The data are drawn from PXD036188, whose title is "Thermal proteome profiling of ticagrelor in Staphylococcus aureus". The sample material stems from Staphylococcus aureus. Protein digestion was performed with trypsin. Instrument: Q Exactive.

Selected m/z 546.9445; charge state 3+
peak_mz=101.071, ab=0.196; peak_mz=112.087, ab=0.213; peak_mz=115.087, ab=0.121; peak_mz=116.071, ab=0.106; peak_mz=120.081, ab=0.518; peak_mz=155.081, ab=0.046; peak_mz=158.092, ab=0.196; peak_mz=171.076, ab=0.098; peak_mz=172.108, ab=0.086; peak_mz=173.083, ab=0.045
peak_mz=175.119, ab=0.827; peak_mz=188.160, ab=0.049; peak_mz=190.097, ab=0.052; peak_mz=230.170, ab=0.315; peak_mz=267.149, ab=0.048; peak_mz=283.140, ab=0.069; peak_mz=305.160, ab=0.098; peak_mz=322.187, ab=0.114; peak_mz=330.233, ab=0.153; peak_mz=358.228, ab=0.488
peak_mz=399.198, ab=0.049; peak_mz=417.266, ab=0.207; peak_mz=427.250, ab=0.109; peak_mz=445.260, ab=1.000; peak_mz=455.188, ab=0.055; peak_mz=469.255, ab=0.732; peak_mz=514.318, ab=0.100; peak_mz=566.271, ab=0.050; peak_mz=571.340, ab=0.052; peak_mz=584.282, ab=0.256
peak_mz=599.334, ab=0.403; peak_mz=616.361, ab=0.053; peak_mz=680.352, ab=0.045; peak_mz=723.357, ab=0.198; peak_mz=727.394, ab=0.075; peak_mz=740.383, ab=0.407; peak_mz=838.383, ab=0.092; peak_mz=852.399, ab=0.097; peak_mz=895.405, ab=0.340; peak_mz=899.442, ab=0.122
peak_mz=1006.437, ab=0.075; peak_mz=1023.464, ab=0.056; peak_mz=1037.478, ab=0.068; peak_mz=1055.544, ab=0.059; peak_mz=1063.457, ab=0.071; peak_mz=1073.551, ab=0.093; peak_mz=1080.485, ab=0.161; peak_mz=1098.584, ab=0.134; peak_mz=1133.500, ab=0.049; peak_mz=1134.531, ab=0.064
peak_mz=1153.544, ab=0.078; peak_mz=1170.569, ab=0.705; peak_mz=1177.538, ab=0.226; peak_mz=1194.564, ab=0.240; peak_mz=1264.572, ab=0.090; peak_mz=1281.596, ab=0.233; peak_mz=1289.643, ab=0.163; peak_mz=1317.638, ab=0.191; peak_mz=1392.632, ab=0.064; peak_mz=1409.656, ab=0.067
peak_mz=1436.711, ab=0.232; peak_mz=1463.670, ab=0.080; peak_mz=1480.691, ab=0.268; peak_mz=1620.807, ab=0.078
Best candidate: [TMT6plex]-QSPGQGDRDFFR
Confidence in the match: 99%
Elemental formula: C68[13C]4H108N21[15N]O22; Calculated monoisotopic mass: 1637.8113 Da; Error: +0.2 ppm; Share of listed intensity explained: 81%; Backbone bonds with an ion: 9 of 11; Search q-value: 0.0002; Observed mass: 1637.812 Da; Stretches of unproven order: P3-G4, G6-D7
Annotated peaks:
- b2, 445.260
- y1, 175.119
- y3, 469.255
- b9, 1170.569
- F immonium, 120.081
- b1, 358.228
- y5, 740.383
- b4, 599.334
- y7-NH3, 895.405
- cleaved tag, 230.170
- y4, 584.282
- y10, 1194.564
- y11, 1281.596
- y10-NH3, 1177.538
- R-NH3 immonium, 112.087
- a2, 417.266
- y5-NH3, 723.357
- y1-NH3, 158.092
- Q immonium, 101.071
- b10, 1317.638
- a10, 1289.643
- y9-NH3, 1080.485
- a1, 330.233
- b7, 899.442
- y2, 322.187
- b2-H2O, 427.250
- a3, 514.318
- y2-NH3, 305.160
- y6-NH3, 838.383
- y11-NH3, 1264.572
- b9-NH3, 1153.544
- b5, 727.394
- internal-PGQ, 283.140
- b8, 1055.544
- y8-NH3, 1023.464
- internal-PGQGD, 455.188
- a4, 571.340
- y4-H2O, 566.271
- internal-PG, 155.081